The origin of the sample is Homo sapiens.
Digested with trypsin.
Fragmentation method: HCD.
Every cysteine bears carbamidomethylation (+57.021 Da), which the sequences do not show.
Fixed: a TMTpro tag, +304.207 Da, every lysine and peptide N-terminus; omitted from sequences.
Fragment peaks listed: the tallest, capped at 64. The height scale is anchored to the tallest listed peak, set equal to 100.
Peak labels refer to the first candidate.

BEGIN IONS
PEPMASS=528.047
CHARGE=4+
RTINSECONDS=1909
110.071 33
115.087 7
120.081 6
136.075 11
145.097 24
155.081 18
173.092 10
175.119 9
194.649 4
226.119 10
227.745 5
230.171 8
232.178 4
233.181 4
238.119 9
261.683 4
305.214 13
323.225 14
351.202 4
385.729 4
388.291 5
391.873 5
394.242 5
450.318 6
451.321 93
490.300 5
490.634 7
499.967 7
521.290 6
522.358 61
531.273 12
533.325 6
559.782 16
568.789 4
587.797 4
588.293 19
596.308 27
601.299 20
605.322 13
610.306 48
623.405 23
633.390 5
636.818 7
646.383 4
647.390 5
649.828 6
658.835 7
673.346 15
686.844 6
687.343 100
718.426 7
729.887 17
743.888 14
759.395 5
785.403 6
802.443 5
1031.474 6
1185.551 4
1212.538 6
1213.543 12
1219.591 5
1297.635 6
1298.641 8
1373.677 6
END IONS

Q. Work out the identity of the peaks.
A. y1 = 451.321 | y2 = 522.358 | y2++ = 261.683 | y3 = 623.405 | b7++ = 531.273 | b8++ = 559.782 | b9 = 1219.591 | b9++ = 610.306 | b10++ = 658.835 | b11 = 1373.677 | b11++ = 687.343 | b12++ = 743.888 | b9-H2O++ = 601.299 | b10-H2O = 1298.641 | b10-H2O++ = 649.828 | b13-H2O++ = 785.403 | internal TA-CO = 145.097 | internal PG = 155.081 | internal TA = 173.092 | tag ion = 305.214

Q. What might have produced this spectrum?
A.
  MGRPEGEGTPGLTAK - 0.99

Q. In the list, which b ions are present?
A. b7, b8, b9, b10, b11 and b12.